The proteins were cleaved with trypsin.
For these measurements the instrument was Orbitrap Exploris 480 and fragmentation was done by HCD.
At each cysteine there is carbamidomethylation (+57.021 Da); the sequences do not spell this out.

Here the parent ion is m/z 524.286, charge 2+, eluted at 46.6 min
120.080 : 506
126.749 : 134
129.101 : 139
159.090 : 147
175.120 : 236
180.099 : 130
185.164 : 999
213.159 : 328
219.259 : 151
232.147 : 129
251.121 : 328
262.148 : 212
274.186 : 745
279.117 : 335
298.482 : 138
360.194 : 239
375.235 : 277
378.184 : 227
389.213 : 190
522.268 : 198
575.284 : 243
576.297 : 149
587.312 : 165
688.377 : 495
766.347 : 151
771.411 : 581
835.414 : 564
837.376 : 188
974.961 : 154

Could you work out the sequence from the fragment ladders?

The neutral mass calculated from the precursor m/z 524.286 and charge 2+ is 1046.557 Da.

For the y series, read from the C-terminus and start from water plus a proton (19.018):
y1 175.120: +156.102 = R
y2 274.186: +99.066 = V
y3 389.213: +115.027 = D
y4 575.284: +186.071 = W
y5 688.377: +113.093 = L/I
y6 835.414: +147.037 = M(+15.99)
Difference between MH+ and the last y ion: 212.15 = a gap that fits L/I + V (order open)

b ladder from the N-terminus, baseline proton = 1.007:
b2 213.159: +212.152 = a gap that fits L/I + V (order open)
b3 360.194: +147.035 = M(+15.99)

Partial sequence: [212.152 Da]M[+15.9949]LWDVR. Leu and Ile weigh the same, so both are written L.

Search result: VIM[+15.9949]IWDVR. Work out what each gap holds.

212.152 Da is VI, whose residues add up to 212.152.
Calculated mass 1046.558 Da; observed 1046.557 Da.

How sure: 99%
Ions assigned: [(159.090, "imm(W)"), (175.120, "y1"), (185.164, "a2"), (213.159, "b2"), (274.186, "y2"), (360.194, "b3"), (389.213, "y3"), (575.284, "y4"), (688.377, "y5"), (771.411, "y6-CH4SO"), (835.414, "y6")]